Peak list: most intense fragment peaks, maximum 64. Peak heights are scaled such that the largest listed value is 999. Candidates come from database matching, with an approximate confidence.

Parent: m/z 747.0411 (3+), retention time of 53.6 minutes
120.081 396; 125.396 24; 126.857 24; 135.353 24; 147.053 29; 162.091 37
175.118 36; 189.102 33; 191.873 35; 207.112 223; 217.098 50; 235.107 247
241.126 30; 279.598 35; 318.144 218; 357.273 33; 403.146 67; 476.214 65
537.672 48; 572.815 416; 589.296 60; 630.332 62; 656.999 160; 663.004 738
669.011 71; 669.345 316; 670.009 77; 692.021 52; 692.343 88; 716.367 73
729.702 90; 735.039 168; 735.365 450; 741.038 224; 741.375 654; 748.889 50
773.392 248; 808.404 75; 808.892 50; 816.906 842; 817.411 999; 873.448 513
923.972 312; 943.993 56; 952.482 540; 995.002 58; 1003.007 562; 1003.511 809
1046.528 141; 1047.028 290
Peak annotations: 175.118 -> y1, 572.815 -> y10^2+, 630.332 -> y11^2+, 716.367 -> y13^2+, 773.392 -> y14^2+, 816.906 -> y15^2+, 873.448 -> y16^2+, 923.972 -> y17^2+, 952.482 -> y18^2+, 1003.007 -> y19^2+, 669.011 -> y19^3+, 1046.528 -> y20^2+, 235.107 -> b2, 217.098 -> b2-18, 318.144 -> b3-18, 476.214 -> b5-18, 589.296 -> b6-18, 207.112 -> a2, 741.038 -> p-18^3+, 120.081 -> imm(F), 817.411 -> y15^2+ M+1, 1003.511 -> y19^2+ M+1, 1047.028 -> y20^2+ M+1
Proposed sequence: FSTGTLSNTADARQALMDAIR
Assignment confidence: 0.99
Not ruled out: none
Modified residues: none
Formula: C93H155N29O33S
Theoretical neutral mass: 2238.1063 Da
Mass error: -2.1 ppm
Explained intensity: 68%
Cleavages seen: 11 of 20
From protein: Protein cordon-bleu (COBL, O75128)
Location: 1226-1246
Protein's organism: Homo sapiens
Residues the ladder does not order: T9-A10, A12-I20

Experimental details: Sample: Homo sapiens. The digestion used trypsin. The experiment used HCD for fragmentation.